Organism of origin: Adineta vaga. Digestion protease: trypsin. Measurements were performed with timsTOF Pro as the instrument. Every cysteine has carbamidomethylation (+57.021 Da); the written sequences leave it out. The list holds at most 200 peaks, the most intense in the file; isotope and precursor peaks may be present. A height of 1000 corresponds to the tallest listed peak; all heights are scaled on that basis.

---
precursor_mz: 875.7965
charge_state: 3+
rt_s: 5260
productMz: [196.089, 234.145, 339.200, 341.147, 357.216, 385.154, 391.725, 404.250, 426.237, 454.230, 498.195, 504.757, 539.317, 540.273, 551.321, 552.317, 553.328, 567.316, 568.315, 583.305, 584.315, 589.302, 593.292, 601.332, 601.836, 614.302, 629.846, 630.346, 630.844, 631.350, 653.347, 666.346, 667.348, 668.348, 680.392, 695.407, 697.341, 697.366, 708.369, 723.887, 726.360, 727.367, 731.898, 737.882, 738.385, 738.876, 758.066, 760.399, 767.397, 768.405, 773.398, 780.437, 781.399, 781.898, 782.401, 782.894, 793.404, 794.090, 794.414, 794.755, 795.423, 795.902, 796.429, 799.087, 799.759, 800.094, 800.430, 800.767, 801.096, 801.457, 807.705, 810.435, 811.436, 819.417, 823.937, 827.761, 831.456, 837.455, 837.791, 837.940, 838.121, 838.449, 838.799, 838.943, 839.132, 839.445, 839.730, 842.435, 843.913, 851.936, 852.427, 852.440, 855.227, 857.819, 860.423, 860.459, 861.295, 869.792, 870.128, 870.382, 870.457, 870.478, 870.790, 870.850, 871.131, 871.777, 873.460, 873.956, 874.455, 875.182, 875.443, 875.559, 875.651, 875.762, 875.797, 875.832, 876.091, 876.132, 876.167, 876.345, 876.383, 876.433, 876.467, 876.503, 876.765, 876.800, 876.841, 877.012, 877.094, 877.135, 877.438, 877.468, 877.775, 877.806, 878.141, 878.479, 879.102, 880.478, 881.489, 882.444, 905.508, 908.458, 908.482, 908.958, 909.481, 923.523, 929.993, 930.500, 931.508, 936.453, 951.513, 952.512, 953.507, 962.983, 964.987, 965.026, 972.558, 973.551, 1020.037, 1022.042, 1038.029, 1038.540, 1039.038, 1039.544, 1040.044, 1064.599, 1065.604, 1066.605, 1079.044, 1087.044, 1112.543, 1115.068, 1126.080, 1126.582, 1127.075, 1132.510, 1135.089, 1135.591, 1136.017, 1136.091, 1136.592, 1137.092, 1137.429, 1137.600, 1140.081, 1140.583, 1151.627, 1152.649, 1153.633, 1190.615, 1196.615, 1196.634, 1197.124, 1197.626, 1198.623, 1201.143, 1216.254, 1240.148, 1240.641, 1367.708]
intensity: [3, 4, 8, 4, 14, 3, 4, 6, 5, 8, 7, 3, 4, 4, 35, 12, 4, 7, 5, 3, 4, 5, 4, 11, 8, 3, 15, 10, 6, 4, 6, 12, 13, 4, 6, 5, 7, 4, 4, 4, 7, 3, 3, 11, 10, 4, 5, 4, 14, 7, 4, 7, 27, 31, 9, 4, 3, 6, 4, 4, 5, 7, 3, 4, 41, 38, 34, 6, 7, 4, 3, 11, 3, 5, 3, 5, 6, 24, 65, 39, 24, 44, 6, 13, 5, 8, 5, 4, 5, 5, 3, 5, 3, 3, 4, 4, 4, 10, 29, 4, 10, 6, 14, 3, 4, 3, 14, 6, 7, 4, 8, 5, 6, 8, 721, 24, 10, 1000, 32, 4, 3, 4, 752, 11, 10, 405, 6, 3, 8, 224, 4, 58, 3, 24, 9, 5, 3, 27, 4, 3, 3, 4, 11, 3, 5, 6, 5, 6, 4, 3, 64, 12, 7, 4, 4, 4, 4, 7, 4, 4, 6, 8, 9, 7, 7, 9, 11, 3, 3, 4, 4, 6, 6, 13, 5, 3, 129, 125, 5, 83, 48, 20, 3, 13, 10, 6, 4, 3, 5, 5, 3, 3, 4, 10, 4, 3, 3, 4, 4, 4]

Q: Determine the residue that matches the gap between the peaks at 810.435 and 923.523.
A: The residue mass of leucine or isoleucine (L/I) is 113.084, which matches the gap of 113.088.

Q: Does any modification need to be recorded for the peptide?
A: No, none to report.

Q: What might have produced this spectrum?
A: DLKPENILLDTDGHIALTDFGLSK (very strong)

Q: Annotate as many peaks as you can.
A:
- y2, 234.145
- y4, 404.250
- y5, 551.321
- y6, 666.346
- y7, 767.397
- y8, 880.478
- y9, 951.513
- y10, 1064.599
- y11^2+, 601.332
- y12^2+, 629.846
- y14^2+, 737.882
- y16^2+, 851.936
- y17^2+, 908.482
- y18^2+, 965.026
- y19^2+, 1022.042
- y21^2+, 1135.089
- y22^3+, 799.759
- y23^3+, 837.455
- b3, 357.216
- b5, 583.305
- b7, 810.435
- b8, 923.523
- b10, 1151.627
- b12, 1367.708
- b14^2+, 781.399
- b15^2+, 837.940
- b16^2+, 873.460
- b17^2+, 929.993
- b19^2+, 1038.029
- b21^2+, 1140.081
- b22^2+, 1196.634
- b23^2+, 1240.148
- y21-18^2+, 1126.080
- y21-17^2+, 1126.582
- y22-17^2+, 1190.615
- b3-18, 339.200
- b7-17, 793.404
- b8-18, 905.508
- b10-18^2+, 567.316
- p-18^3+, 869.792
- p-17^3+, 870.128
- p^3+, 875.797
- internal PEN, 341.147
- internal PENI, 454.230
- y11^2+ isotope, 601.836
- y12^2+ isotope, 630.346
- y12^2+ 2nd isotope, 630.844
- y12^2+ 3rd isotope, 631.350
- y14^2+ isotope, 738.385
- y7 isotope, 768.405
- b14^2+ isotope, 781.898
- b14^2+ 2nd isotope, 782.401
- y22^3+ isotope, 800.094
- y22^3+ 2nd isotope, 800.430
- y22^3+ 3rd isotope, 800.767
- b7 isotope, 811.436
- y23^3+ isotope, 837.791
- y23^3+ 2nd isotope, 838.121
- y23^3+ 3rd isotope, 838.449
- y16^2+ isotope, 852.440
- p-17^3+ isotope, 870.457
- p-17^3+ 2nd isotope, 870.790
- p-17^3+ 3rd isotope, 871.131
- b16^2+ isotope, 873.956
- b16^2+ 2nd isotope, 874.455
- p^3+ isotope, 876.132
- y8 isotope, 881.489
- b17^2+ isotope, 930.500
- y9 isotope, 952.512
- b19^2+ isotope, 1038.540
- b19^2+ 2nd isotope, 1039.038
- b19^2+ 3rd isotope, 1039.544
- y10 isotope, 1065.604
- y10 2nd isotope, 1066.605
- y21-17^2+ isotope, 1127.075
- y21^2+ isotope, 1135.591
- y21^2+ 2nd isotope, 1136.091
- y21^2+ 3rd isotope, 1136.592
- b21^2+ isotope, 1140.583
- b23^2+ isotope, 1240.641